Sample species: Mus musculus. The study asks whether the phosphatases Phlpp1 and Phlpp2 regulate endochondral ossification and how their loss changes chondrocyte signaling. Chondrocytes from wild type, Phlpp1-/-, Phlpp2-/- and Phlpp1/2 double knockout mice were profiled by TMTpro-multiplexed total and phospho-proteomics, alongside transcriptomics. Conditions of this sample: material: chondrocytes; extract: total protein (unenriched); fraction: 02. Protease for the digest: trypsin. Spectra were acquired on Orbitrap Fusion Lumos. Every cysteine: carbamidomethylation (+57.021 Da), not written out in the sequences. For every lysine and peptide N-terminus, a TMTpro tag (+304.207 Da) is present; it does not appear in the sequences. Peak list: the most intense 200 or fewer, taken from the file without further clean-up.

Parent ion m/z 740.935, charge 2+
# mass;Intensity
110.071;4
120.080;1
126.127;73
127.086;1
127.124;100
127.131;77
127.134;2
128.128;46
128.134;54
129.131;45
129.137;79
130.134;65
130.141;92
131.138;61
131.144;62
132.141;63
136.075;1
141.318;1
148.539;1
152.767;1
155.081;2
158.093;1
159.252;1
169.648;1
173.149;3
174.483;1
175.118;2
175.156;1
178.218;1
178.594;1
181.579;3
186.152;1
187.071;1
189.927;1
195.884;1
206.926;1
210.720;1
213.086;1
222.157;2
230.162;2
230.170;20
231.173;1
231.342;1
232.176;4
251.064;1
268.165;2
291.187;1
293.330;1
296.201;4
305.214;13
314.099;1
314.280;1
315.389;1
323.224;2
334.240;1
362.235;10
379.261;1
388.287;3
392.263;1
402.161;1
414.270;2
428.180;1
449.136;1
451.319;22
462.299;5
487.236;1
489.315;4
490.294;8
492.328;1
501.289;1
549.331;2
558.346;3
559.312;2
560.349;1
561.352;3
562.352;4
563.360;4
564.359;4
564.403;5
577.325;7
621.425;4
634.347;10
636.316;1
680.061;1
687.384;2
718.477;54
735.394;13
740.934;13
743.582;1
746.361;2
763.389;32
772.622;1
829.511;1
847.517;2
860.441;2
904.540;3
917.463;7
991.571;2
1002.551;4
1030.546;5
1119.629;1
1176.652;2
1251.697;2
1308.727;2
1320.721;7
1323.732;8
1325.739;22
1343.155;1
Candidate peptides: {"GQSGEPGLK": "99%"}
Precursor neutral mass: 1479.855 Da | Residues the ladder does not order: none
What each peak is: 127.124 reporter | 130.141 reporter | 129.137 reporter | 127.131 reporter | 126.127 reporter | 130.134 reporter | 132.141 reporter | 131.144 reporter | 131.138 reporter | 718.477 y4 | 128.134 reporter | 128.128 reporter | 129.131 reporter | 763.389 b5 | 451.319 y1 | 305.214 intact tag | 735.394 a5 | 740.934 prec(2+) | 634.347 b4 | 362.235 b1 | 490.294 b2 | 917.463 b7 | 577.325 b3 | 1030.546 b8 | 564.403 y2 | 462.299 a2 | 1002.551 a8 | 621.425 y3 | 904.540 y6 | 991.571 y7 | 549.331 a3 | 155.081 int(PG) | 860.441 b6 | 127.134 reporter | 268.165 int(PGL) | 746.361 b5-NH3 | 847.517 y5 | 559.312 b3-H2O | 402.161 int(QSGE) | 829.511 y5-H2O | 334.240 a1 | 1119.629 y8 | 187.071 int(GE) | 127.086 int(PG-CO)